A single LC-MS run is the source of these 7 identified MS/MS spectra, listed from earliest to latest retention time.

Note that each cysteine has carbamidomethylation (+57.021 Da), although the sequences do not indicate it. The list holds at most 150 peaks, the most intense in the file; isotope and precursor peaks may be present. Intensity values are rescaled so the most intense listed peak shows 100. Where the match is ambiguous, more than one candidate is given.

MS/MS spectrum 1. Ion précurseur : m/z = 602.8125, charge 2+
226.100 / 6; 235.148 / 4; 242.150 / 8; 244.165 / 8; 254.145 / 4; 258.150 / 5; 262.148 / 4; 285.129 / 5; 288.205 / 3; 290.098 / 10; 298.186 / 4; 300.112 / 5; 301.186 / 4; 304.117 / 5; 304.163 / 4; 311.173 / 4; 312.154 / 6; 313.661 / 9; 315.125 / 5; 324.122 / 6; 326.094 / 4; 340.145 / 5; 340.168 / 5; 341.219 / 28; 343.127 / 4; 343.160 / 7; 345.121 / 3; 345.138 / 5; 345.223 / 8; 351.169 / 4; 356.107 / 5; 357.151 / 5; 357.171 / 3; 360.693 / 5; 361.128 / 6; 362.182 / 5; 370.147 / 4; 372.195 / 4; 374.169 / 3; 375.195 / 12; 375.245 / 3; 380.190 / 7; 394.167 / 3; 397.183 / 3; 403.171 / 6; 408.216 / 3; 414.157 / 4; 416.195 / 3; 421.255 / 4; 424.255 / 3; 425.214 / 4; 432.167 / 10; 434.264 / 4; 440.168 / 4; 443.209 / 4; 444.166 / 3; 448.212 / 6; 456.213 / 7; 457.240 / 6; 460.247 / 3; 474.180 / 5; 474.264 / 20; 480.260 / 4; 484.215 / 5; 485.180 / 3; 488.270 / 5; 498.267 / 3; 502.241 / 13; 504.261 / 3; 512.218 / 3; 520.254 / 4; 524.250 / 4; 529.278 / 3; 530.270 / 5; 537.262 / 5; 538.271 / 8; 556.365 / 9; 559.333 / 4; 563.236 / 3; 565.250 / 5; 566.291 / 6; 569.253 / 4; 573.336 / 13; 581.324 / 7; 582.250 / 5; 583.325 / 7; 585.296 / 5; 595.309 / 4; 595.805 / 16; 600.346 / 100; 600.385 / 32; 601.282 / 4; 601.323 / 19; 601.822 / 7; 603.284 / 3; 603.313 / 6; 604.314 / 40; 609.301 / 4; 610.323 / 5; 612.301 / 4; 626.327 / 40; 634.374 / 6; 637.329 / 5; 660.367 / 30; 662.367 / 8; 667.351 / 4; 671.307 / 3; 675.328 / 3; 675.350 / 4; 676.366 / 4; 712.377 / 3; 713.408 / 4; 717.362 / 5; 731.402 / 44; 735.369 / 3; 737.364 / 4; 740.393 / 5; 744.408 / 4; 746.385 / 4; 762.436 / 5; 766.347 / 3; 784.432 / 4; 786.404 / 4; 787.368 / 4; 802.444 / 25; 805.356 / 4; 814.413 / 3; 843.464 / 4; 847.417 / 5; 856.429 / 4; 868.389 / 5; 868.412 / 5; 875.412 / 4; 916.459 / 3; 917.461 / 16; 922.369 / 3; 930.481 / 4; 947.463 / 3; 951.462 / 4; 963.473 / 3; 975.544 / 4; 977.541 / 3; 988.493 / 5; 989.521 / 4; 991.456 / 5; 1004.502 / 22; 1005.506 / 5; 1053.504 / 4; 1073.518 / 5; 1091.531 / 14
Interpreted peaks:
m/z 290.10: internal SSD
m/z 304.16: y2
m/z 345.14: internal SDAA
m/z 375.20: y3
m/z 456.21: b5-18
m/z 457.24: y4-17
m/z 474.26: y4
m/z 537.26: y11-18^2+
m/z 573.34: y5
m/z 660.37: y6
m/z 713.41: y7-18
m/z 731.40: y7
m/z 784.43: y8-18
m/z 802.44: y8
m/z 917.46: y9
m/z 1004.50: y10
m/z 1005.51: y10 13C
m/z 1073.52: y11-18
m/z 1091.53: y11
Suggested sequence: LSSDAASVVAER
Reliability: 99%
Precursor mass error: +0.8 ppm; Observed mass: 1203.610 Da

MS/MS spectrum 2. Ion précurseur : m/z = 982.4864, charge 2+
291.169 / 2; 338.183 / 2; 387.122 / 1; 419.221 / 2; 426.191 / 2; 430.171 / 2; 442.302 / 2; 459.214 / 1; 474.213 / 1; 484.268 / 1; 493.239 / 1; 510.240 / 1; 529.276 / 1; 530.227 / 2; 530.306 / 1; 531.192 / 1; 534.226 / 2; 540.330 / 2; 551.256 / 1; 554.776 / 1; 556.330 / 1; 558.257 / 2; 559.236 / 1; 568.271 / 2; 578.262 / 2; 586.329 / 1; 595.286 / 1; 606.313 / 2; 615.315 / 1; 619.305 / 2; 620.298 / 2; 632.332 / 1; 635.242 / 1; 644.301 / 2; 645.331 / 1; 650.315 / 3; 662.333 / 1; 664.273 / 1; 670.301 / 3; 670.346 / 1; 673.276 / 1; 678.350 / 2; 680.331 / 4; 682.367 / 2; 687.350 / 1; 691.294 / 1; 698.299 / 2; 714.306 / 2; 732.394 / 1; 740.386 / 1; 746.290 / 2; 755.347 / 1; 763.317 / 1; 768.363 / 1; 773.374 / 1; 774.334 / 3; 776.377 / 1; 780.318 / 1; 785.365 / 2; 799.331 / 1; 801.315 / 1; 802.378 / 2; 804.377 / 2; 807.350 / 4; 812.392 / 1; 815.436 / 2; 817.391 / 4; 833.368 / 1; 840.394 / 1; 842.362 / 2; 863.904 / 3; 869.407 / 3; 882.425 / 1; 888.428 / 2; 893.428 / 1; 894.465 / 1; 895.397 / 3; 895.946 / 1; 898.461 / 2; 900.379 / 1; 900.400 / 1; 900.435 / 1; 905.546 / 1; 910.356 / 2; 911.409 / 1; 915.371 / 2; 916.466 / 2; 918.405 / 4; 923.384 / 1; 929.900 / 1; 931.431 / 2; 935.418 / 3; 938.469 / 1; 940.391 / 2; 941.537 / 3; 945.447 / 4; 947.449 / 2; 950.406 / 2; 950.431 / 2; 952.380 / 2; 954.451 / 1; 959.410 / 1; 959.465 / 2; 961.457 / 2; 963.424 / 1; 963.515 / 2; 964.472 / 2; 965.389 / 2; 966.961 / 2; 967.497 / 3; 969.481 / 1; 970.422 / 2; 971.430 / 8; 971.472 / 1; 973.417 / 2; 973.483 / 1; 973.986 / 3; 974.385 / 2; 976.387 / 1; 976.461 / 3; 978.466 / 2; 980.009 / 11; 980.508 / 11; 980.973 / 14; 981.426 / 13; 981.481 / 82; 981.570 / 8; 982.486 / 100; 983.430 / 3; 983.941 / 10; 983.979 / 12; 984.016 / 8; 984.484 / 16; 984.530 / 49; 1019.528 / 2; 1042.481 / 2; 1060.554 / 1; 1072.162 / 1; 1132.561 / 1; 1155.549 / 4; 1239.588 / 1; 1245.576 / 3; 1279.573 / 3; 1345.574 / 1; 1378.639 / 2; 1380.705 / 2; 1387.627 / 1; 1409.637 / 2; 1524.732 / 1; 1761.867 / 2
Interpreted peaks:
m/z 291.17: y3
m/z 556.33: b5
m/z 662.33: y8-18
m/z 680.33: y8
m/z 755.35: y16^2+
m/z 815.44: b8-18
m/z 817.39: y9
m/z 869.41: y18^2+
m/z 888.43: y10
m/z 900.44: b19-18^2+
m/z 945.45: y11
m/z 973.48: p-18^2+
m/z 973.99: p-17^2+
m/z 982.49: p^2+
m/z 1019.53: b9
m/z 1245.58: y14
Suggested sequence: IIIDTYGGWGAHGGGAFSGK
Reliability: 90%
Precursor mass error: -0.3 ppm; Observed mass: 1962.958 Da

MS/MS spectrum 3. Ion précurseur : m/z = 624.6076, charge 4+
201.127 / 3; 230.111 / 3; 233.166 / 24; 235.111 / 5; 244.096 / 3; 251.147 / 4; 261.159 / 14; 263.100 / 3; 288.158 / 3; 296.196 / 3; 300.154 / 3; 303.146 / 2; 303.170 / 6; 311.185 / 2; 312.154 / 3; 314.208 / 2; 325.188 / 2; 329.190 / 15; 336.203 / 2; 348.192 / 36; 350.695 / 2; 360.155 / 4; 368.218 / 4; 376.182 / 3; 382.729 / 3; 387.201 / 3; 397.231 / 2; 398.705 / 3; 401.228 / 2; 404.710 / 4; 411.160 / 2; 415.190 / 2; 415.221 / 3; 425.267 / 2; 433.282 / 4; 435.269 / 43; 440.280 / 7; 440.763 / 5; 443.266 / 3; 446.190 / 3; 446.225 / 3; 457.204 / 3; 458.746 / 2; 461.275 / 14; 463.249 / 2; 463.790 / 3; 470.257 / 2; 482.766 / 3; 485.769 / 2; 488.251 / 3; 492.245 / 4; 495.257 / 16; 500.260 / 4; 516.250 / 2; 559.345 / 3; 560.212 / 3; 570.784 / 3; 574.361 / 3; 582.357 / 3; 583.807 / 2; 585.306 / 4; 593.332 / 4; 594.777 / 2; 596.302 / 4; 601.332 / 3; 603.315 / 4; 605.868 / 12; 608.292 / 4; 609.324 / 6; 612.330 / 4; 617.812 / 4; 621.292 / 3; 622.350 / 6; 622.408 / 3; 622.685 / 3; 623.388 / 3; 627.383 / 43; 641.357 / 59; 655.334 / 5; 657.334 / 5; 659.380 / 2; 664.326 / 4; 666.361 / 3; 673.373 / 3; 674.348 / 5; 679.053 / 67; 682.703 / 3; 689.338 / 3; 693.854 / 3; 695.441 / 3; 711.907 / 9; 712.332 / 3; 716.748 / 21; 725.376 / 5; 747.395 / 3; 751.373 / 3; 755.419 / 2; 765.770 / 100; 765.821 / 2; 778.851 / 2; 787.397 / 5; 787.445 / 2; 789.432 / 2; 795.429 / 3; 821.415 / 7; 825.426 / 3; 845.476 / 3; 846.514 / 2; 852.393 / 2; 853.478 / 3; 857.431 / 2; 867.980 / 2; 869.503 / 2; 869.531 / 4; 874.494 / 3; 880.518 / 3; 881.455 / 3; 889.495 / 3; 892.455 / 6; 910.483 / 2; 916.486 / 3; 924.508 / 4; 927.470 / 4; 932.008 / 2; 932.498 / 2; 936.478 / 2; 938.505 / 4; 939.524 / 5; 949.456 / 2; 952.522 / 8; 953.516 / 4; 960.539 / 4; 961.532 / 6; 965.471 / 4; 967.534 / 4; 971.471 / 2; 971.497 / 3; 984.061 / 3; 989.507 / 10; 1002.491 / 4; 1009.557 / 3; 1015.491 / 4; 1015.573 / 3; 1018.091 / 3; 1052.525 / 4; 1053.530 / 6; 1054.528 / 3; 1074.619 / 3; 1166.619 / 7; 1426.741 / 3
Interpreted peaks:
m/z 233.17: internal FI-28
m/z 261.16: internal FI
m/z 311.19: y3-18
m/z 329.19: y3
m/z 348.19: b3
m/z 433.28: a4
m/z 435.27: y8^2+
m/z 443.27: b4-18
m/z 461.28: b4
m/z 574.36: b5
m/z 605.87: y11^2+
m/z 622.35: y17^3+
m/z 622.69: y17^3+ 13C
m/z 641.36: y18^3+
m/z 679.05: y19^3+
m/z 711.91: y13^2+
m/z 716.75: y20^3+
m/z 765.77: y21^3+
m/z 869.53: y8
m/z 924.51: y17-17^2+
m/z 952.52: y18-18^2+
m/z 961.53: y18^2+
m/z 967.53: y9-17
m/z 1009.56: y19-17^2+
m/z 1074.62: y20^2+
Suggested sequence: TVFIIGATNRPDIIDSALLRPGR
Reliability: 90%
Precursor mass error: -0.3 ppm; Observed mass: 2494.401 Da

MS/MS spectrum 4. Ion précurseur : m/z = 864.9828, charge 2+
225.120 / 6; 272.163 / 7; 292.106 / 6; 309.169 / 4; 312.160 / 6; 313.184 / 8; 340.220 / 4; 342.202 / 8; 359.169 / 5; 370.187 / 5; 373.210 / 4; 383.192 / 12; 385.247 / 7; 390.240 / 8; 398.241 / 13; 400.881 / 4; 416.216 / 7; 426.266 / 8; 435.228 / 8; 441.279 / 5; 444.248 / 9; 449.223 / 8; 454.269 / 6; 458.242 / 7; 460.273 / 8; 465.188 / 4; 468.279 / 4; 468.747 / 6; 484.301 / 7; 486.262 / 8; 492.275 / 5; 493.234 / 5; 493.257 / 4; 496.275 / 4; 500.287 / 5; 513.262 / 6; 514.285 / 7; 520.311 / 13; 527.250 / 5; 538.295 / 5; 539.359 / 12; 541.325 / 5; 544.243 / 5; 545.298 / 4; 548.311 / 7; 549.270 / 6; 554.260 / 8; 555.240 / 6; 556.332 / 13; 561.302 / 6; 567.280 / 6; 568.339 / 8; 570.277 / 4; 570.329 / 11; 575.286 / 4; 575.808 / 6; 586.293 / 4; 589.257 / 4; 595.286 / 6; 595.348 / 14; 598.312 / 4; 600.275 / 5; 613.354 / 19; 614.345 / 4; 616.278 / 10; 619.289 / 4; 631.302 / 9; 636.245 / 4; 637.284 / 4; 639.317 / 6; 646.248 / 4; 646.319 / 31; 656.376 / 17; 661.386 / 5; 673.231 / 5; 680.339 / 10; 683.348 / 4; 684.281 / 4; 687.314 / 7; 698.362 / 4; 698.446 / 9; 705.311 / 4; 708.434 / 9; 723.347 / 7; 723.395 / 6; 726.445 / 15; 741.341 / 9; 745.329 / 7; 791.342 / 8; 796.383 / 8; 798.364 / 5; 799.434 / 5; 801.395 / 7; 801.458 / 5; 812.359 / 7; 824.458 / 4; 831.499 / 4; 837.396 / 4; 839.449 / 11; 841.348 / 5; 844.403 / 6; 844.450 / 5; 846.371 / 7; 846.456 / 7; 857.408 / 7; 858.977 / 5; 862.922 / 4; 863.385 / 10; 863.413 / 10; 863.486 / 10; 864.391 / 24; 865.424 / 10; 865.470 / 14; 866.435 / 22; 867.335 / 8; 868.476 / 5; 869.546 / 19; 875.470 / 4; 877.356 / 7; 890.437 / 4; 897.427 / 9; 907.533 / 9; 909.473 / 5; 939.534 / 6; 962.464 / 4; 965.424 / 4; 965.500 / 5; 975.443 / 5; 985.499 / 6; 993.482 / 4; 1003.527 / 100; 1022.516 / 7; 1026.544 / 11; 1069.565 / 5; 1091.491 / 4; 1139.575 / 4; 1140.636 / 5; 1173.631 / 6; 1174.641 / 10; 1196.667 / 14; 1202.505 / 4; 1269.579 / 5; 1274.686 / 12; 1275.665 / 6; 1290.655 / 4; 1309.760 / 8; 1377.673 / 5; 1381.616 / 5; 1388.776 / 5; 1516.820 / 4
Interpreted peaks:
m/z 342.20: b3
m/z 385.25: internal ITGI
m/z 493.26: y9-18^2+
m/z 549.27: y5
m/z 556.33: b5
m/z 595.35: b6-18
m/z 613.35: b6
m/z 646.32: y6
m/z 698.45: a7
m/z 708.43: b7-18
m/z 726.45: b7
m/z 799.43: y15-18^2+
m/z 939.53: y9-64
m/z 1003.53: y9
m/z 1173.63: y11
m/z 1274.69: y12
m/z 1516.82: y14
Suggested sequence: LVEITGIPFLPTPM[Oxidation]GK
Reliability: 90%
Precursor mass error: -1.2 ppm; Observed mass: 1727.951 Da

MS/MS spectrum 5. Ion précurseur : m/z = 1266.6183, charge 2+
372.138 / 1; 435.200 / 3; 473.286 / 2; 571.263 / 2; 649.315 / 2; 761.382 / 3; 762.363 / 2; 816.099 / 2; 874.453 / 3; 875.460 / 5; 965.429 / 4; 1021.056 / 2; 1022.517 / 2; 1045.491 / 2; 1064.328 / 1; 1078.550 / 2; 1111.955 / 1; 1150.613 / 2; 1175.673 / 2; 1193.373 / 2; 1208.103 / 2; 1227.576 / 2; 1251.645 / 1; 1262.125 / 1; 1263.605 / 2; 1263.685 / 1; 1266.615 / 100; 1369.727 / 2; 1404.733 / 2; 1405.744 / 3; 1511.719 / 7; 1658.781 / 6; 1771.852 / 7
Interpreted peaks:
m/z 435.20: y3
m/z 761.38: b8
m/z 874.45: b9
m/z 965.43: y8
m/z 1078.55: b11
m/z 1227.58: y10
m/z 1266.62: p^2+
m/z 1404.73: b14
m/z 1405.74: b14 13C
m/z 1511.72: y13
m/z 1658.78: y14
m/z 1771.85: y15
Suggested sequence: VSSTETGVIFGNIVYETSNVMER
Reliability: 90%
Precursor mass error: +0.3 ppm; Observed mass: 2531.222 Da

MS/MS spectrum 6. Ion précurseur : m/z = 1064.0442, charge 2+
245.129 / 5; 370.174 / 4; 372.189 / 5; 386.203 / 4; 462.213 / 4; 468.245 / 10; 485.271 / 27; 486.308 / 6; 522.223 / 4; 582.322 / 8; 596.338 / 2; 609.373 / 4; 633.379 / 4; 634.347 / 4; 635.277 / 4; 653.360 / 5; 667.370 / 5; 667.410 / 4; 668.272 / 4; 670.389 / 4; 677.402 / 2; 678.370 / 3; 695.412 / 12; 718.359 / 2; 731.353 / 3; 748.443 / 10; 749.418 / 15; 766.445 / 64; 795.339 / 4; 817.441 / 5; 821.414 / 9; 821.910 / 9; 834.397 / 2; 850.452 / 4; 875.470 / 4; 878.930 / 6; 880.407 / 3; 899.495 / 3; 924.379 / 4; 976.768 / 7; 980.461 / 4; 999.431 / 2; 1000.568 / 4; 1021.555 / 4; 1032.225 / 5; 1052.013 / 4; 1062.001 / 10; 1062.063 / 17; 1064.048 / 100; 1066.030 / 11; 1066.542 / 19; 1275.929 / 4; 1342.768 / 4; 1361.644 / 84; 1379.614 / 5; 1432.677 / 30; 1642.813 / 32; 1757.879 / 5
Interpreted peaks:
m/z 370.17: internal SANP
m/z 386.20: internal LSAN
m/z 468.25: b5-17
m/z 485.27: b5
m/z 522.22: y4
m/z 582.32: b6
m/z 667.41: a7
m/z 677.40: b7-18
m/z 695.41: b7
m/z 748.44: b8-18
m/z 749.42: b8-17
m/z 766.45: b8
m/z 795.34: y6
m/z 878.93: y15^2+
m/z 924.38: y7
m/z 1064.05: p^2+
m/z 1361.64: y11
m/z 1432.68: y12
m/z 1642.81: y14
Suggested sequence: VLSANPLAPLNIECLMDEK
Reliability: 90%
Precursor mass error: -0.6 ppm; Observed mass: 2126.074 Da

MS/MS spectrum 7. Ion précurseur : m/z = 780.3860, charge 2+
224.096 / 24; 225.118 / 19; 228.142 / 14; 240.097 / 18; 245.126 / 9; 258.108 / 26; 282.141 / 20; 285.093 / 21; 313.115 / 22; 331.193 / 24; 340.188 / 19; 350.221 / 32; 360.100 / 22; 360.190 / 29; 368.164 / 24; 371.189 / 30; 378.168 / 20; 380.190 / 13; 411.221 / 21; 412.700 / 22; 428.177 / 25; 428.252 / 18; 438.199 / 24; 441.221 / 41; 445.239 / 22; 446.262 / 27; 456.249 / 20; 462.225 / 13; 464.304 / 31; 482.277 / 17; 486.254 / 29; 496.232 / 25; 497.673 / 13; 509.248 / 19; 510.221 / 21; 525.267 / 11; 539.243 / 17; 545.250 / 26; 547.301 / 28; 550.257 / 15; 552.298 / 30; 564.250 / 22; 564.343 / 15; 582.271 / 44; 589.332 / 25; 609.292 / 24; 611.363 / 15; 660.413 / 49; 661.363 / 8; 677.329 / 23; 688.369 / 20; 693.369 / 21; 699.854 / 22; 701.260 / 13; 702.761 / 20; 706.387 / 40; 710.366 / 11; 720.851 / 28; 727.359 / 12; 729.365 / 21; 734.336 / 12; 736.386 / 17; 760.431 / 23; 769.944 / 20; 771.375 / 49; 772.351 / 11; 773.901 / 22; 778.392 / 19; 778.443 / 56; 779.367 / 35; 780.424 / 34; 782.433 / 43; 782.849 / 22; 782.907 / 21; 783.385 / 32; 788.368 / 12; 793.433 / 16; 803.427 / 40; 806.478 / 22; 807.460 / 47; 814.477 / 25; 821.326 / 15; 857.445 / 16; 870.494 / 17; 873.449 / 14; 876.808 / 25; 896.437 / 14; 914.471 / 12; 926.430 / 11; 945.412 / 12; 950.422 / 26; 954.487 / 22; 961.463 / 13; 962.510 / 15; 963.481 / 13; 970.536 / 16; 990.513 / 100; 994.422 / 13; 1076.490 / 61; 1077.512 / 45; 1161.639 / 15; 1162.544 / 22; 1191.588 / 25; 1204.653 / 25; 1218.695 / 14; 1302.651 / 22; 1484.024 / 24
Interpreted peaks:
m/z 240.10: b2-18
m/z 258.11: b2
m/z 371.19: b3
m/z 552.30: y4
m/z 582.27: b5-17
m/z 771.38: p-18^2+
m/z 961.46: y7
m/z 1076.49: y8
m/z 1302.65: y10
Suggested sequence: QELIDFFDEYIK
Reliability: 90%
Precursor mass error: +1.2 ppm; Observed mass: 1558.757 Da

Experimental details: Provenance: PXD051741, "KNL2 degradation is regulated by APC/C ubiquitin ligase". Source species: Arabidopsis thaliana. Sample details: extract: IgG bead affinity purification, in-gel tryptic digest. Digestion enzyme: trypsin. These spectra were measured on maXis.